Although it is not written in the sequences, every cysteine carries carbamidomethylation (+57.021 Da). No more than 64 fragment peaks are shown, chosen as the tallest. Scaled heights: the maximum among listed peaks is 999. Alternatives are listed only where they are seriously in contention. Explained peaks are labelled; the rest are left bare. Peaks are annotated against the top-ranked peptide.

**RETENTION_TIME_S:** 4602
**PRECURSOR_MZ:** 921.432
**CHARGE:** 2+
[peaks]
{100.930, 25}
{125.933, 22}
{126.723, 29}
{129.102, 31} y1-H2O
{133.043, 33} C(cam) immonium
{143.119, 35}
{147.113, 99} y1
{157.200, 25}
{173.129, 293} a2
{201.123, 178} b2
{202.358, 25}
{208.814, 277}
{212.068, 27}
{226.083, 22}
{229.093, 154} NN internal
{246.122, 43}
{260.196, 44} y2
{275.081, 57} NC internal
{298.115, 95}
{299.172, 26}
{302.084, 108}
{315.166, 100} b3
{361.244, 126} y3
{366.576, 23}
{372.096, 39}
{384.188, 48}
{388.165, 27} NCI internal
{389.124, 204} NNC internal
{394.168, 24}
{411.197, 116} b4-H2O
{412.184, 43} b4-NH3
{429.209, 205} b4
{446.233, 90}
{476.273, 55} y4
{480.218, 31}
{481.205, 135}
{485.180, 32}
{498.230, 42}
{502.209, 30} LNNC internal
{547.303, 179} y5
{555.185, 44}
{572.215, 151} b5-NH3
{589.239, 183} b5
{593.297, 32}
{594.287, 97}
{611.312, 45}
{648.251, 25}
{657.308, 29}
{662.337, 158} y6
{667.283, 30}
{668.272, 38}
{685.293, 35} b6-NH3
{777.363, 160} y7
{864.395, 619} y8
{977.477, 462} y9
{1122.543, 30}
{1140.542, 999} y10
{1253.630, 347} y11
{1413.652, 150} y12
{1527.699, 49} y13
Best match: SLNNCIYLSDDADTLK [0.99]
PTMs: only the fixed ones
Elemental formula: C77H124N20O30S
Theoretical neutral mass: 1840.8513 Da
Cleavages seen: 14 of 15
Protein match: Tryptophan--tRNA ligase (trpS, A0A3S6QNF2)
Organism: Liquorilactobacillus hordei
Observed mass: 1840.849 Da

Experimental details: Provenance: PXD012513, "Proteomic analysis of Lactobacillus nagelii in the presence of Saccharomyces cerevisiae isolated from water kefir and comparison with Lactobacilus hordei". Conditions of this sample: organism: Liquorilactobacillus hordei; strain: TMW 1.1822; material: whole culture cells; treatment: none (single culture); time: 10 hour; medium: water kefir medium. Cleavage enzyme: trypsin. Precursors were fragmented using HCD; instrument: Q Exactive HF.